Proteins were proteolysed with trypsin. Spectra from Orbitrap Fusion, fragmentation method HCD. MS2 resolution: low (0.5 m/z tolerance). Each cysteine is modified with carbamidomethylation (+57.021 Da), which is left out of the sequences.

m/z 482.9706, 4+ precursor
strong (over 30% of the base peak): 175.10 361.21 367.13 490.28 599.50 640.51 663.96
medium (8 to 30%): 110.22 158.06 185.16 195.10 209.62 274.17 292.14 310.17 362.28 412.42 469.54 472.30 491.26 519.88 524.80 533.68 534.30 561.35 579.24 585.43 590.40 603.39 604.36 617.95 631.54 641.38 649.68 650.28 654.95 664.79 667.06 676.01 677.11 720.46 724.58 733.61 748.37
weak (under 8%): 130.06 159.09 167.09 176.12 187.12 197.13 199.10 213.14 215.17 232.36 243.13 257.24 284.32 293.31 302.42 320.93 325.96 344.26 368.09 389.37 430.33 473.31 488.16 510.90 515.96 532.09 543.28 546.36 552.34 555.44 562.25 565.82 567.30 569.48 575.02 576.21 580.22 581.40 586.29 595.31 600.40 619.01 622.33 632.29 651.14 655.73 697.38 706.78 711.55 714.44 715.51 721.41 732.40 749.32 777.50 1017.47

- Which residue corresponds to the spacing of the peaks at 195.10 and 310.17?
  The gap equals 115.07 and corresponds to aspartate (D), which has a residue mass of 115.03.

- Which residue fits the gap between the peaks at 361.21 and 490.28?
  The spacing comes out at 129.07. That corresponds to glutamate (E), residue mass 129.04.

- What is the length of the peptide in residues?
  The peptide is 17 residues long.

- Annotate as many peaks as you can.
  175.10 -> y1 | 274.17 -> y2 | 361.21 -> y3 | 490.28 -> y4 | 603.39 -> y5 | 732.40 -> y6 | 640.51 -> y10^2 | 676.01 -> y11^2 | 733.61 -> y12^2 | 195.10 -> b2 | 310.17 -> b3 | 367.13 -> b4 | 579.24 -> b6 | 650.28 -> b7 | 469.54 -> b9^2 | 533.68 -> b10^2 | 599.50 -> b11^2 | 663.96 -> b12^2 | 720.46 -> b13^2 | 158.06 -> y1-NH3 | 472.30 -> y4-H2O | 714.44 -> y6-H2O | 292.14 -> b3-H2O | 524.80 -> b10-H2O^2 | 590.40 -> b11-H2O^2 | 654.95 -> b12-H2O^2 | 167.09 -> a2 | 362.28 -> y3 iso1 | 368.09 -> b4 iso1 | 491.26 -> y4 iso1 | 580.22 -> b6 iso1 | 604.36 -> y5 iso1 | 651.14 -> b7 iso1

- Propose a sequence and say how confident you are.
  HGDGPDAMREMELESVR
Chance of being right: 0.99

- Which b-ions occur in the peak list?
  b2, b3, b4, b6, b7, b9, b10, b11, b12 and b13.

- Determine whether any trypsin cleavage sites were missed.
  The chain stayed uncut after R9, which makes 1.

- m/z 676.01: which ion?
  The ion y11^2 accounts for m/z 676.01: the last 11 residues (AMREMELESVR), charge 2+.